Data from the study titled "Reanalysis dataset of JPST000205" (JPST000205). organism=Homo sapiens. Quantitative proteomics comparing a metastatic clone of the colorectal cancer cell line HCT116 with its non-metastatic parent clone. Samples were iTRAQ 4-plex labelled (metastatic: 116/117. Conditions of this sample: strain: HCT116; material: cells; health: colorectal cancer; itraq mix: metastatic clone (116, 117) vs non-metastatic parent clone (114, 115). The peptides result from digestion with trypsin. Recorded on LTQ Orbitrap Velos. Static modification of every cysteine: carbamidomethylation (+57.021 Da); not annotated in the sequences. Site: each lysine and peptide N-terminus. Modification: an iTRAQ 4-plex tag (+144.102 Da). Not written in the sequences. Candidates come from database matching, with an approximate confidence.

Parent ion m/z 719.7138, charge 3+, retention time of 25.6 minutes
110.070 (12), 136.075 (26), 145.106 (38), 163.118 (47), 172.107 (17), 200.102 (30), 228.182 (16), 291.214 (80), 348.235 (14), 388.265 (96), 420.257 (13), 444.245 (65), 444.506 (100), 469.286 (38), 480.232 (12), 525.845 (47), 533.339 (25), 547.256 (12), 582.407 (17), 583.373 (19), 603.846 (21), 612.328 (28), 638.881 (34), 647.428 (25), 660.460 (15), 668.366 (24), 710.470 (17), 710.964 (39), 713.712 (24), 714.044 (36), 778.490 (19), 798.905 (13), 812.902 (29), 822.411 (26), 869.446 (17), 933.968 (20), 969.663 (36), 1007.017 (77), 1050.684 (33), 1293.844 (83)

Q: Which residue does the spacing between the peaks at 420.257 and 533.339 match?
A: The match is leucine or isoleucine (L/I): gap 113.082, residue mass 113.084.

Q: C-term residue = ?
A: Residue: lysine (K).

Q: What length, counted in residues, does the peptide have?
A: 12 residues long.

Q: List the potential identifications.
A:
1. MKEQEKECELEK [0.99]

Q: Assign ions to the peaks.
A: 291.214 y1, 420.257 y2, 533.339 y3, 822.411 y5, 612.328 y7++, 603.846 b6++, 668.366 b7++, 812.902 b9++, 869.446 b10++, 933.968 b11++, 713.712 parent-H2O+++, 714.044 parent-NH3+++, 145.106 intact tag